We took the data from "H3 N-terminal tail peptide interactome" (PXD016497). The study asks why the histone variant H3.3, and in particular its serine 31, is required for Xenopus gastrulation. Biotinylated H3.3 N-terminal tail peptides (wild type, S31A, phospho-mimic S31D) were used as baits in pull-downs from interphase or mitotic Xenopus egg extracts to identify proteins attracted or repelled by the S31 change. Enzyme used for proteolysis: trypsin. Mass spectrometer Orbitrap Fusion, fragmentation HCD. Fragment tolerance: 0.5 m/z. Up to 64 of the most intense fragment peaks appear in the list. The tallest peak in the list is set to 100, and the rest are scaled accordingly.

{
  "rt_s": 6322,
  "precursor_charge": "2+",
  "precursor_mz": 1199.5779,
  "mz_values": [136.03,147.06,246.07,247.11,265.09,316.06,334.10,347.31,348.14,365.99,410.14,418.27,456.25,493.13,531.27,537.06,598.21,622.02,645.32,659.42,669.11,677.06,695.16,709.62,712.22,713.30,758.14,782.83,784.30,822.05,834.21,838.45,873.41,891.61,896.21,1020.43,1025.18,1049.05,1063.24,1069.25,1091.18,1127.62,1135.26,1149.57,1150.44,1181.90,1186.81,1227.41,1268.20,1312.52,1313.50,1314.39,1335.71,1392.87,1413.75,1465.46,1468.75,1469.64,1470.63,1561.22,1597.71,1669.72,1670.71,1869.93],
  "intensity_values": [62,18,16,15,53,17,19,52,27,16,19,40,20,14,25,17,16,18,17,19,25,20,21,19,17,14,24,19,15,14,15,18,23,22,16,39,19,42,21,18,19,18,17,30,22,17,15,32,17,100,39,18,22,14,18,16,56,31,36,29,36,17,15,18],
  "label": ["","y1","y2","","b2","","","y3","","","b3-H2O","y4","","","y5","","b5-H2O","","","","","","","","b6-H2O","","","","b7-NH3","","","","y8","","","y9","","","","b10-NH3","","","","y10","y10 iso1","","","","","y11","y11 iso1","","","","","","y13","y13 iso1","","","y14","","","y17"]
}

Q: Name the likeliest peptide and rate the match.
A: YTYTSNAEGVYEFDNLLATVK
Est. probability: 99%

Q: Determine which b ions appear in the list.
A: b2.

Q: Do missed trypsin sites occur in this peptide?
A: None were missed.

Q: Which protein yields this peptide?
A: Alanine--tRNA ligase (LOC100158432, B1WBD3), residues 487 to 507; it is shared, with other genes numbering 1.